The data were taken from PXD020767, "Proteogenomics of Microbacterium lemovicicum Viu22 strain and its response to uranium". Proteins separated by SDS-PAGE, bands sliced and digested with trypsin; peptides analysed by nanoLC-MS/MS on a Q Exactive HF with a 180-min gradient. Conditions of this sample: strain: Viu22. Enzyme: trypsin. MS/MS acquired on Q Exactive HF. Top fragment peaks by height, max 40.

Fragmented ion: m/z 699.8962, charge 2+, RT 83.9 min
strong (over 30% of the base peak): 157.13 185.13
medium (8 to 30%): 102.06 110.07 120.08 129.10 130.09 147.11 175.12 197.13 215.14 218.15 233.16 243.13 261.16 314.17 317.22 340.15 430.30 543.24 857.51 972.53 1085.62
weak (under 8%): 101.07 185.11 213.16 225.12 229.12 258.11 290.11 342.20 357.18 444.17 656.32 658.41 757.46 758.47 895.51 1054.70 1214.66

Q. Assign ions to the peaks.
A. y1 +K at 147.11, y2 +A at 218.15, y3 +V at 317.22, y4 +L at 430.30, y6 +EV at 658.41, y8 +AQ at 857.51, y9 +D at 972.53, y10 +I at 1085.62, y11 +E at 1214.66, b2 +AL at 185.13, b3 +E at 314.17, y1-H2O at 129.10, y1-NH3 at 130.09, a2 at 157.13, internal VL at 213.16, internal LE-CO at 215.14, internal LE-H2O at 225.12, internal ID at 229.12, internal LE at 243.13, internal QE at 258.11, internal EVL at 342.20, internal QEV at 357.18, internal DAQE at 444.17, imm. Q at 101.07, imm. E at 102.06

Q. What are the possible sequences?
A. ALEIDAQEVLVAK
Reliability: 99%

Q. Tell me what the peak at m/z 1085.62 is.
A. Assignment for m/z 1085.62: y10, i.e. the last 10 residues (IDAQEVLVAK), charge 1+.

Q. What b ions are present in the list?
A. b2 and b3.

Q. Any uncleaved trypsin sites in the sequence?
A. None present.